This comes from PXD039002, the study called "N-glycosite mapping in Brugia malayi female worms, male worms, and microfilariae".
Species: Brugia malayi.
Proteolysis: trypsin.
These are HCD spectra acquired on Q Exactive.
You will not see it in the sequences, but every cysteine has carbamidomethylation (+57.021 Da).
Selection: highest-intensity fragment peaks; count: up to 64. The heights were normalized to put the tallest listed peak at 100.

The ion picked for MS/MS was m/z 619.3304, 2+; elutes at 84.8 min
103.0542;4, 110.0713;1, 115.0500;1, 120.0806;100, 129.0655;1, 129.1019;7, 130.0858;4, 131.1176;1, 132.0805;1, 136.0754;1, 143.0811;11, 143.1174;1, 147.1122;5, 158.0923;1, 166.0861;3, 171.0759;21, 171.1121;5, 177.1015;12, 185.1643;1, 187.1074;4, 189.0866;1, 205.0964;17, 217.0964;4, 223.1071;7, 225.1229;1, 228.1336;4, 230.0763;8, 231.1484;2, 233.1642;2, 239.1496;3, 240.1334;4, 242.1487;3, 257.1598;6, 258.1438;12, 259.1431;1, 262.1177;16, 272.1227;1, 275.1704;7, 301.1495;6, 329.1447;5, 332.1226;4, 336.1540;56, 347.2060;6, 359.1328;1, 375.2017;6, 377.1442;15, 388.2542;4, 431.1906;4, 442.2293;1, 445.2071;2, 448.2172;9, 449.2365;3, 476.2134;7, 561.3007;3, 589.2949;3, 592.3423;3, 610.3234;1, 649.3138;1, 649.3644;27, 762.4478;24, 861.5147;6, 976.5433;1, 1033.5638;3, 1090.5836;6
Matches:
1. FGGDVLGGFIQK | secure, 99%
Calculated monoisotopic mass: 1236.6503 Da
Mass error: -3.3 ppm
Bonds covered: 10 of 11
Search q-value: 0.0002
Neutral mass: 1236.646 Da
Residues whose order the peaks leave open: G8-F9
Fragment annotation:
y1	147.11
y2	275.17
y3	388.25
y5	592.34
y6	649.36
y7	762.45
y8	861.51
y9	976.54
y10	1033.56
y11	1090.58
b2	205.10
b3	262.12
b4	377.14
b5	476.21
b6	589.29
y1-H2O	129.10
y1-NH3	130.09
y2-H2O	257.16
y2-NH3	258.14
b4-H2O	359.13
a2	177.10
a5	448.22
a6	561.30
precursor-H2O^2	610.32
internal GG	115.05
internal LG-CO	143.12
internal LG	171.11
internal LGG	228.13
internal GGD	230.08
internal IQ	242.15
internal GDV	272.12
internal GGDV	329.14
internal LGGF	375.20
imm F	120.08